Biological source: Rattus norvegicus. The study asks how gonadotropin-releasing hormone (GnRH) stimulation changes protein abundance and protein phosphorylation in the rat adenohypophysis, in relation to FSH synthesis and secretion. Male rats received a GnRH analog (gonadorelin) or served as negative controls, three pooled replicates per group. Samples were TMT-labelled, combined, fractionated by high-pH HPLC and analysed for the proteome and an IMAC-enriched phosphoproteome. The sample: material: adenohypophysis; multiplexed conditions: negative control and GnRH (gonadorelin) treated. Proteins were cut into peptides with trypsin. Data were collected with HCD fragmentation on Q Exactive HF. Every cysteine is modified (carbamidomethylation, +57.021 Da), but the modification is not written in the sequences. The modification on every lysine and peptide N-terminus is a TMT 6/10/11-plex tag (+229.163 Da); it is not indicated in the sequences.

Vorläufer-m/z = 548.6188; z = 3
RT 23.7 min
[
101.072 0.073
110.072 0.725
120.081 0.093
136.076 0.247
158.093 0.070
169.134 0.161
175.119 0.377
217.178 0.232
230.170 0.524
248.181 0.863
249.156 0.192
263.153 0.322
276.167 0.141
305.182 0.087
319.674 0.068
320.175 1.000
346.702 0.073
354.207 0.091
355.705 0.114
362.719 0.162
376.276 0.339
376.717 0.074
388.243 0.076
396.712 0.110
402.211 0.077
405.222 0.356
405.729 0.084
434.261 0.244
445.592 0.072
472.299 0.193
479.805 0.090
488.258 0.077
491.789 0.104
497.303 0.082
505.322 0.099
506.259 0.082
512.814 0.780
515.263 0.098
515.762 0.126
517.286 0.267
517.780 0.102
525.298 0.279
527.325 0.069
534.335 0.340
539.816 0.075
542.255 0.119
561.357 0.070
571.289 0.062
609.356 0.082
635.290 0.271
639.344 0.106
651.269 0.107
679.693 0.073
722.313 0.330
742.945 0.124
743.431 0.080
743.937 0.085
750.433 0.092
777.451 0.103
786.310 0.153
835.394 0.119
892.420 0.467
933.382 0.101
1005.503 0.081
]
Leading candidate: ASHNIGIAMDTER, 99%
Mods: only the fixed ones; Calculated mass: 1642.8300 Da; Error: +2.8 ppm; Intensity explained: 38%; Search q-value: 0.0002; Protein: Dihydrolipoamide acetyltransferase component of pyruvate dehydrogenase complex (Dbt, F7EMY8); Neutral mass: 1642.835 Da
Identified fragments: 175.119 -> y1 | 722.313 -> y6 | 835.394 -> y7 | 892.420 -> y8 | 1005.503 -> y9 | 388.243 -> b2 | 525.298 -> b3 | 263.153 -> b3++ | 639.344 -> b4 | 320.175 -> b4++ | 376.717 -> b5++ | 158.093 -> y1-NH3 | 396.712 -> b6-NH3++ | 497.303 -> a3 | 110.072 -> immonium H | 230.170 -> whole tag